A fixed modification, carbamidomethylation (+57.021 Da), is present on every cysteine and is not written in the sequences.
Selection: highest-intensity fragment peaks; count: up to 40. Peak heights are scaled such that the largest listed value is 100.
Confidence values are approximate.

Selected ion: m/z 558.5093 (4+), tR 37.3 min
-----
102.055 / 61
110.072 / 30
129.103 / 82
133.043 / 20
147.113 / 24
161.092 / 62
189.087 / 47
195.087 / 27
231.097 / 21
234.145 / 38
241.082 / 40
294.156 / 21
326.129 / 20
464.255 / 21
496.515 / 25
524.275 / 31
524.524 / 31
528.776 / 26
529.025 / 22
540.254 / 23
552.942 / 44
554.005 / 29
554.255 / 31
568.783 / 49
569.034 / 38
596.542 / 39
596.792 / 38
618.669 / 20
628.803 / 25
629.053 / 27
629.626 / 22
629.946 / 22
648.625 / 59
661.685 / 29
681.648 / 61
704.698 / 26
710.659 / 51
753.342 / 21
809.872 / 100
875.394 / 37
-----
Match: TSVGHMPSTKEEGHDFQESK
Estimated confidence: 90%
Formula: C93H143N27O35S
Mass error: +5.4 ppm
Matched intensity: 57%
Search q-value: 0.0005
Specificity: one end was not made by the enzyme
Order not shown by the fragments: G4-H5, P7-H14, D15-E18
Peak assignments: 102.06 Imm-E, 110.07 Imm-H, 129.10 y1-H2O, 147.11 y1, 161.09 a2, 189.09 b2, 195.09 int GH, 234.15 y2, 294.16 int VGH, 326.13 int GHM, 540.25 y14^3, 554.01 precursor-H2O^4, 554.26 precursor-NH3^4, 648.63 y17^3, 681.65 y18^3, 710.66 y19^3, 753.34 y6, 809.87 y14^2, 875.39 y15^2

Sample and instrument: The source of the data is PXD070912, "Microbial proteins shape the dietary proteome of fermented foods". Sample details: material: tempeh; extract: SDS lysate, S-Trap tryptic peptides. The peptides result from digestion with trypsin. Instrument: Orbitrap Exploris 480; fragmentation: HCD.